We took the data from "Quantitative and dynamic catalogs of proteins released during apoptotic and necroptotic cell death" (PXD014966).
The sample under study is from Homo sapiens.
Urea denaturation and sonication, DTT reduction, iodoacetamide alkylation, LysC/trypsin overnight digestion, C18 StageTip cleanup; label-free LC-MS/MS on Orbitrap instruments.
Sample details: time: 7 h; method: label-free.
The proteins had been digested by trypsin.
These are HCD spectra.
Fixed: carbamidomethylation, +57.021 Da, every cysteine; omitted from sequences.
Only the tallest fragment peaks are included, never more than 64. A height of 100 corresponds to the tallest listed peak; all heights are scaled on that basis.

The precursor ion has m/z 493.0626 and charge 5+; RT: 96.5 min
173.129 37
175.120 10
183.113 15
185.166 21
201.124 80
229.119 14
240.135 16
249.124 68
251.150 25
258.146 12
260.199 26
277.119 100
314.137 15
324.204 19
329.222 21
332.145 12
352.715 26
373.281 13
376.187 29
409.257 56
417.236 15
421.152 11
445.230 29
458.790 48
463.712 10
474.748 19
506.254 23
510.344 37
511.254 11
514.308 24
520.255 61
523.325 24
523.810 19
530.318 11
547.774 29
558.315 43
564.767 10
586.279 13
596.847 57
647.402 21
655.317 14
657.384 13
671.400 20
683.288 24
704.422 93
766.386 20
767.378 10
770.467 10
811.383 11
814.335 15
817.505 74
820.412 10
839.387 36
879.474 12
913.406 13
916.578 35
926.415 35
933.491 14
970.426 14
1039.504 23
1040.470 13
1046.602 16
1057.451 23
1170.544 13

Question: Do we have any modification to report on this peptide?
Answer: Modifications to report: none.

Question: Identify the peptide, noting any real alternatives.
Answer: ISGVNGTHICMVFEVLGHHLLK
Reliability: very high
Alternatives: none found

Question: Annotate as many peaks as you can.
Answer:
a2: 173.129
b2-H2O: 183.113
b2: 201.124
internal EV: 229.119
b3-H2O: 240.135
internal FE-CO: 249.124
internal HI: 251.150
b3: 258.146
y2: 260.199
internal FE: 277.119
y5(2+): 324.204
internal GHH: 332.145
y6(2+): 352.715
y3: 373.281
internal VFE: 376.187
y7(2+): 409.257
internal LGHH: 445.230
y8(2+): 458.790
y4: 510.344
b6-NH3: 511.254
y9-H2O(2+): 514.308
b10(2+): 520.255
y10(2+): 596.847
y5: 647.402
y6: 704.422
b8: 766.386
y7: 817.505
b9: 879.474
y8: 916.578
b10: 1039.504
b11: 1170.544

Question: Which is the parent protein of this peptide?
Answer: SRSF protein kinase 1 (SRPK1, Q96SB4), residues 153 to 174.

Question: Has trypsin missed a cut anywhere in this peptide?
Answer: Missed sites: 0.